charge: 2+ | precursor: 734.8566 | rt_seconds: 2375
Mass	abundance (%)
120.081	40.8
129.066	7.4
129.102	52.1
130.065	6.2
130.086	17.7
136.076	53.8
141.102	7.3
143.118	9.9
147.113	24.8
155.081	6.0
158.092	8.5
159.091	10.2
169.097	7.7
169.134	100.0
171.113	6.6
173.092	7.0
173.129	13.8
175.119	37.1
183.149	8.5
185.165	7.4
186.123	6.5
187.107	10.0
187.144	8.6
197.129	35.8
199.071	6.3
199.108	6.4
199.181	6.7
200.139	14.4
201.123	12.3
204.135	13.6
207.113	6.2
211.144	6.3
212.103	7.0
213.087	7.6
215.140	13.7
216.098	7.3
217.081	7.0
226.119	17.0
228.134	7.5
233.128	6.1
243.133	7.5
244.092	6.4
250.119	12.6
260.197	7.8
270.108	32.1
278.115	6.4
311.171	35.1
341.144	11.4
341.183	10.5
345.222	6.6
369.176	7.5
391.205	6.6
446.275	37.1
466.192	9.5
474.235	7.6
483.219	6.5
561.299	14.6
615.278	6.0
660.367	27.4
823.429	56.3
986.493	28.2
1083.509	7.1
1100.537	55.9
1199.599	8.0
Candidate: GDPVNYYVDTAVR, 99%
Modified residues: none; Molecular formula: C65H97N17O22; Calculated monoisotopic mass: 1467.6994 Da; Precursor mass error: -0.5 ppm; Bond coverage: 9 of 12; Source protein: Small ribosomal subunit protein uS3 (Rps3, P62908); Taxon: Mus musculus; Neutral mass: 1467.699 Da; Stretches of unproven order: G1-P3, A11-V12
Peak annotations: y7 (823.429) | y9 (1100.537) | immonium Y (136.076) | y4 (446.275) | y1 (175.119) | int. PVN (311.171) | b3 (270.108) | y8 (986.493) | y6 (660.367) | y5 (561.299) | a4 (341.183) | b5-NH3 (466.192) | y1-NH3 (158.092) | y10 (1199.599) | int. PVNY (474.235) | b4 (369.176) | y9-NH3 (1083.509) | y3 (345.222) | b5 (483.219)

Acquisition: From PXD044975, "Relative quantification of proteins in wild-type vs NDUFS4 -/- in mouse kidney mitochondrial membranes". The analysed material came from Mus musculus. Digested with trypsin. Data were collected with HCD fragmentation on Q Exactive HF.